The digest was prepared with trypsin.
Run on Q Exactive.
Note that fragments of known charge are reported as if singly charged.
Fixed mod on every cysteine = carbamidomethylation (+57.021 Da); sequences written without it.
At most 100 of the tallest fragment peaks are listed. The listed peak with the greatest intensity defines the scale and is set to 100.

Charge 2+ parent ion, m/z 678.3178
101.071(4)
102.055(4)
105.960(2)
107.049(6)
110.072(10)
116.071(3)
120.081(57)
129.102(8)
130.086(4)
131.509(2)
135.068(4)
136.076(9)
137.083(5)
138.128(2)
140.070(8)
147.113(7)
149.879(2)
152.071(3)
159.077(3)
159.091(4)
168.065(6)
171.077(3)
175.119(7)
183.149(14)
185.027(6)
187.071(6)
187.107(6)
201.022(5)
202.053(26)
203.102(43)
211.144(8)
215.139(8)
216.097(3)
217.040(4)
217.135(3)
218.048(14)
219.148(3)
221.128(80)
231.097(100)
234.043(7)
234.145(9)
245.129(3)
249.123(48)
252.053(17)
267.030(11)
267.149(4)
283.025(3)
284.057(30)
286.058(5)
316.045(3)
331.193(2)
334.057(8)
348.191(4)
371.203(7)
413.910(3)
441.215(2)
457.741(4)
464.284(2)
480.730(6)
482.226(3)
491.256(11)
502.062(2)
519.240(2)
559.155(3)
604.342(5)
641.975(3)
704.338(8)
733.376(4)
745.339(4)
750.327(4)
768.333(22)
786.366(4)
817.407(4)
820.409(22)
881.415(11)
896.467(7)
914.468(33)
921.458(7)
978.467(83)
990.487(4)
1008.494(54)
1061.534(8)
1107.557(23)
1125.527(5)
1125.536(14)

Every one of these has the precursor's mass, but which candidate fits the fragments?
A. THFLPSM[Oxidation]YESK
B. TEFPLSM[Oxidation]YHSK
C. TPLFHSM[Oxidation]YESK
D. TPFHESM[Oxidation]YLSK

B

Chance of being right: 99%
Fragment ions:
147.113,y1 +K
234.145,y2 +S
371.203,y3 +H
768.333,y6 +SM[Oxidation]Y
881.415,y7 +L
441.215,y7²⁺
978.467,y8 +P
1125.536,y9 +F
231.097,b2 +TE
129.102,y1-H2O
130.086,y1-NH3
704.338,y6-CH4SO
750.327,y6-H2O
914.468,y8-CH4SO
480.730,y8-H2O²⁺
1061.534,y9-CH4SO
203.102,a2
102.055,imm. E
110.072,imm. H
120.081,imm. F
136.076,imm. Y